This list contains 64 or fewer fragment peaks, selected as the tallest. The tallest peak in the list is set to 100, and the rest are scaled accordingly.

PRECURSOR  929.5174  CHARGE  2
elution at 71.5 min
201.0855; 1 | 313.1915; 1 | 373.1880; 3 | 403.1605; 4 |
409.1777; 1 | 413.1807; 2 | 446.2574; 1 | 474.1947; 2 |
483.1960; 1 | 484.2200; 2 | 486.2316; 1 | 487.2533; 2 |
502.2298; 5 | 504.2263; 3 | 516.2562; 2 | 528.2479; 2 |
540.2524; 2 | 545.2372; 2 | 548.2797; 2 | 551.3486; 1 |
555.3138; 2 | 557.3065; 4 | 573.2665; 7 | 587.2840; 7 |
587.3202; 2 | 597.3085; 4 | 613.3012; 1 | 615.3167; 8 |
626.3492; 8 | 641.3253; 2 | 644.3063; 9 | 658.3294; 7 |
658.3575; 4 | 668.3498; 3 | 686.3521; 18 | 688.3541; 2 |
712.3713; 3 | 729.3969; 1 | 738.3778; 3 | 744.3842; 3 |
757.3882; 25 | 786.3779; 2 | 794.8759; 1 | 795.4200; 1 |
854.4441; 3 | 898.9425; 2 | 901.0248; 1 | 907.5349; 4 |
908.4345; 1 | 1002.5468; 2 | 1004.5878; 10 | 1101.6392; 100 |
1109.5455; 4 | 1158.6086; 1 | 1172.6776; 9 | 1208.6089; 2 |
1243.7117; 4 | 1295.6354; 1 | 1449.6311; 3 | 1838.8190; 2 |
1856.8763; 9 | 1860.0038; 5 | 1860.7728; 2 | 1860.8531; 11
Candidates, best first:
1. EMAVALAAPPPPPIQTVR (90%)
Monoisotopic mass: 1857.0182 Da | Backbone bonds with an ion: 6 of 17 | Observed mass: 1857.020 Da | Residues whose order the peaks leave open: E1-A5, P11-R18
Peak labels: 373.1880 internal MAVA | 413.1807 b4-H2O | 484.2200 b5-H2O | 502.2298 b5 | 587.3202 a6 | 597.3085 b6-H2O | 615.3167 b6 | 658.3575 a7 | 686.3521 b7 | 729.3969 a8 | 757.3882 b8 | 854.4441 b9 | 907.5349 y8 | 1004.5878 y9 | 1101.6392 y10 | 1172.6776 y11 | 1243.7117 y12

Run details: Enzyme: trypsin. The instrument used was timsTOF Pro.